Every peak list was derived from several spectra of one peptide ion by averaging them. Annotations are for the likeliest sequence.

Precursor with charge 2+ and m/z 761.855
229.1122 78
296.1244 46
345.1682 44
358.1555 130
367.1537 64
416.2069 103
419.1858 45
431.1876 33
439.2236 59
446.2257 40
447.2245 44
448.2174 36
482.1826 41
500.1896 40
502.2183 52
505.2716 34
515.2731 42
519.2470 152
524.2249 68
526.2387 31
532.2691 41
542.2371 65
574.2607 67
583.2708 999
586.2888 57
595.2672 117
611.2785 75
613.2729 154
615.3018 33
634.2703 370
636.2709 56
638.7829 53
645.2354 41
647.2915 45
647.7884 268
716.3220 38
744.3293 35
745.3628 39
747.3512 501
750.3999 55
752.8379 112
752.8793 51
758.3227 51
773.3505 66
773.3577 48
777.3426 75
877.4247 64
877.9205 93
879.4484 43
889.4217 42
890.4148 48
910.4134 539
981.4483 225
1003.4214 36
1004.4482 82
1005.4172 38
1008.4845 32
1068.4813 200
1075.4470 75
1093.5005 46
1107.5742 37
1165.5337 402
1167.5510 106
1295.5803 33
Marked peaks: 519.25 -> y4, 634.27 -> y5, 747.35 -> y6, 910.41 -> y7, 981.45 -> y8, 1068.48 -> y9, 1165.53 -> y10, 583.27 -> y10^2+, 647.79 -> y11^2+, 229.11 -> b2, 358.16 -> b3, 542.24 -> b5, 613.27 -> b6, 889.42 -> b8, 1004.45 -> b9, 502.22 -> y4-17, 574.26 -> y10-18^2+, 638.78 -> y11-18^2+, 524.22 -> b5-18, 595.27 -> b6-18, 758.32 -> b7-18, 752.84 -> precursor-18^2+, 419.19 -> internal PSAY, 532.27 -> internal PSAYL, 647.29 -> internal PSAYLD
ID: IDEPSAYLDSEQR
Match probability: 99%
Elemental formula: C64H99N17O26; Intensity explained: 71%; Cleavages seen: 8 of 12

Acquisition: The sample material stems from Zea mays. The fragmentation method was CID.